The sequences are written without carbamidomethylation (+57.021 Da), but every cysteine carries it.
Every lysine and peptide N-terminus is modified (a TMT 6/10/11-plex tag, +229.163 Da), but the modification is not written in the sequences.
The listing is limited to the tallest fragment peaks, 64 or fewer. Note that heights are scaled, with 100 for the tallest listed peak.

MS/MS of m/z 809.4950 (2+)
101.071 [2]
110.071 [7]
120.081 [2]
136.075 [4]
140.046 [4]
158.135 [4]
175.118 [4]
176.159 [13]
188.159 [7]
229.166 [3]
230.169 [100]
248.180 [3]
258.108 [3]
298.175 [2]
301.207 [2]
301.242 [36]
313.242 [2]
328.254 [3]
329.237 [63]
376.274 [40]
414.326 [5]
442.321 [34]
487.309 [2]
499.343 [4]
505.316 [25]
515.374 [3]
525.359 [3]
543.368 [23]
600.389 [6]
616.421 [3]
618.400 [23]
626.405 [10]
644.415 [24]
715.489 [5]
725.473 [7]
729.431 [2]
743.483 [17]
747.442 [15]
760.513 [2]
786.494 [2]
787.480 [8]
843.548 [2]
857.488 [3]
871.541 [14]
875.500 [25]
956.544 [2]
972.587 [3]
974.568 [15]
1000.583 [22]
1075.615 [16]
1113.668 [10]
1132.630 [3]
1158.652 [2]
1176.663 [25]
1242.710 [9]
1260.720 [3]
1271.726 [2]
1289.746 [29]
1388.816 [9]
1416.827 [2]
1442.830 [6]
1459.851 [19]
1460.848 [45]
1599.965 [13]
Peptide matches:
1. VLTTVQEIEK | 99%
Intensity explained: 78%
Bonds covered: 9 of 9
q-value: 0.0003
Precursor neutral mass: 1616.975 Da
Order not fixed by the main ion series: none
What each peak is: 376.274 = y1; 505.316 = y2; 618.400 = y3; 747.442 = y4; 875.500 = y5; 974.568 = y6; 1075.615 = y7; 1176.663 = y8; 1289.746 = y9; 329.237 = b1; 442.321 = b2; 543.368 = b3; 644.415 = b4; 743.483 = b5; 871.541 = b6; 1000.583 = b7; 1113.668 = b8; 1242.710 = b9; 487.309 = y2-H2O; 600.389 = y3-H2O; 729.431 = y4-H2O; 857.488 = y5-H2O; 1158.652 = y8-H2O; 1271.726 = y9-H2O; 525.359 = b3-H2O; 626.405 = b4-H2O; 725.473 = b5-H2O; 301.242 = a1; 414.326 = a2; 515.374 = a3; 616.421 = a4; 715.489 = a5; 843.548 = a6; 972.587 = a7; 258.108 = int(QE); 101.071 = Q immonium; 230.169 = whole tag

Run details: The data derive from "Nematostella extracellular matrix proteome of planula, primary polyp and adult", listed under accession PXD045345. Sample from Nematostella vectensis. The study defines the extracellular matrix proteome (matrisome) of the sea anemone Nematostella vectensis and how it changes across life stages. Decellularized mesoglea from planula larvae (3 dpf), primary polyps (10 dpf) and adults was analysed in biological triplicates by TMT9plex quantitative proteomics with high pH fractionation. Sample details: material: decellularized mesoglea (extracellular matrix). The protein sample was treated with trypsin for digestion. Spectrometer: Q Exactive.